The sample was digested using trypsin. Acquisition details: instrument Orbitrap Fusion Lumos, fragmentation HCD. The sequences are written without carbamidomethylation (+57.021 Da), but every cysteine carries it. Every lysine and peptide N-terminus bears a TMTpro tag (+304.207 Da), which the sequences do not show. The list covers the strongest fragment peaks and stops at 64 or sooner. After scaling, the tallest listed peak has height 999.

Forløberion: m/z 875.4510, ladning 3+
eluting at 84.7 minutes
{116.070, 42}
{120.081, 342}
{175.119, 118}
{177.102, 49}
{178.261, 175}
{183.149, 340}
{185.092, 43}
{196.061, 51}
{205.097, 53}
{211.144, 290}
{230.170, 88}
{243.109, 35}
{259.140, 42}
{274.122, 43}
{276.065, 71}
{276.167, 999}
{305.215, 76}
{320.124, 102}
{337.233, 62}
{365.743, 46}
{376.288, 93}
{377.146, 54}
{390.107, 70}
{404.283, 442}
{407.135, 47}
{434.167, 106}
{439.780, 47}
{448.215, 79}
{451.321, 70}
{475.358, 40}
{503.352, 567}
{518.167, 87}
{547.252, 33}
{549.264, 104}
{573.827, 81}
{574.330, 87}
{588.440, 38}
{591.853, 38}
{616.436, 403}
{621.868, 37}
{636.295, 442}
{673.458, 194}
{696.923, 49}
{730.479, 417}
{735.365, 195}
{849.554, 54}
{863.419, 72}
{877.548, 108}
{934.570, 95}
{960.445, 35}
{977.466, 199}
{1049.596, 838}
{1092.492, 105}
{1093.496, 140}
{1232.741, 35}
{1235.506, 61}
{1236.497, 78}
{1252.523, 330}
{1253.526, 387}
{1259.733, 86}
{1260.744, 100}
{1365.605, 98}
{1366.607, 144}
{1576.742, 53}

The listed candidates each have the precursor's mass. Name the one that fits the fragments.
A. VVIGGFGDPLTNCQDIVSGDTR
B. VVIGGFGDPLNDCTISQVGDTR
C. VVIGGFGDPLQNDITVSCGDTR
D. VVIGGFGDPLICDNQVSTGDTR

The answer is D, VVIGGFGDPLICDNQVSTGDTR.

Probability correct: 0.99
Assigned peaks:
175.119: y1
276.167: y2
448.215: y4
549.264: y5
636.295: y6
735.365: y7
863.419: y8
977.466: y9
1092.492: y10
1252.523: y11
1365.605: y12
404.283: b1
503.352: b2
616.436: b3
673.458: b4
730.479: b5
877.548: b6
934.570: b7
1049.596: b8
1259.733: b10
259.140: y2-NH3
960.445: y9-NH3
1235.506: y11-NH3
376.288: a1
475.358: a2
588.440: a3
849.554: a6
177.102: int(GF-CO)
183.149: int(PL-CO)
205.097: int(GF)
211.144: int(PL)
243.109: int(NQ)
274.122: int(IC)
276.065: int(CD)
320.124: int(FGD)
377.146: int(GFGD)
390.107: int(CDN)
518.167: int(CDNQ)
120.081: immonium F
305.215: intact tag
1093.496: y10 isotope
1253.526: y11 isotope
1260.744: b10 isotope
1366.607: y12 isotope